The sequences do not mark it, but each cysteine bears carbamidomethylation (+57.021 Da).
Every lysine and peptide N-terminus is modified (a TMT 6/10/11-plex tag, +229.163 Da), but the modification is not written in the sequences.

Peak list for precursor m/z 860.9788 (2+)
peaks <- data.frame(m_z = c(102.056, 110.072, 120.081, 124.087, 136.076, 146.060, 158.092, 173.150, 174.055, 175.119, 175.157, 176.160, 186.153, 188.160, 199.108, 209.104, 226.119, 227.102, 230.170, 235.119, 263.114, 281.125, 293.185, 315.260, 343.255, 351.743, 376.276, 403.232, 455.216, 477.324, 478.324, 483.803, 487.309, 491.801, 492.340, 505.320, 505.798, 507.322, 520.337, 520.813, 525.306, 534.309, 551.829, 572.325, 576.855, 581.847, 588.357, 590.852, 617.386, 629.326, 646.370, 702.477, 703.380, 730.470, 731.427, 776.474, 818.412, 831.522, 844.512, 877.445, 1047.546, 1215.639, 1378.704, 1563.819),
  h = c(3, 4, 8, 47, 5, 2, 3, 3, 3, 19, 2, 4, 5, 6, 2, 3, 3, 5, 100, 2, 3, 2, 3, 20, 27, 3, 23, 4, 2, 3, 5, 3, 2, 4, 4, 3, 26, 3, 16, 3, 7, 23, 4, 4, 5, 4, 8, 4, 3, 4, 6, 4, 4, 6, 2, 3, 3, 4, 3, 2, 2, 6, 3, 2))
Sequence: IYPAGLFTPELDR [0.99]
Modified residues: only the fixed ones | Elemental formula: C78[13C]4H126N17[15N]O22 | Theoretical neutral mass: 1719.9399 Da | From protein: Cytochrome b5 reductase 4 (Cyb5r4, Q3TDX8) | Protein positions: 361-373 | Taxon: Mus musculus | Measured neutral mass: 1719.943 Da | Residues the ladder does not order: P3-A4, F7-T8, P9-E10, L11-D12
Annotated peaks: immonium E 102.06; immonium F 120.08; immonium Y 136.08; y1-NH3 158.09; y1 175.12; internal-PAG 226.12; cleaved tag 230.17; a1 315.26; b1 343.26; y3 403.23; internal-PELD 455.22; a2 478.32; y5 629.33; b5 731.43; b6 844.51; y7 877.45; y9 1047.55; y11 1215.64; y12 1378.70

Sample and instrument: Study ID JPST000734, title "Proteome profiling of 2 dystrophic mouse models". Species: Mus musculus. Proteins were proteolysed with trypsin. Fragmentation was carried out by HCD, with Q Exactive as the instrument.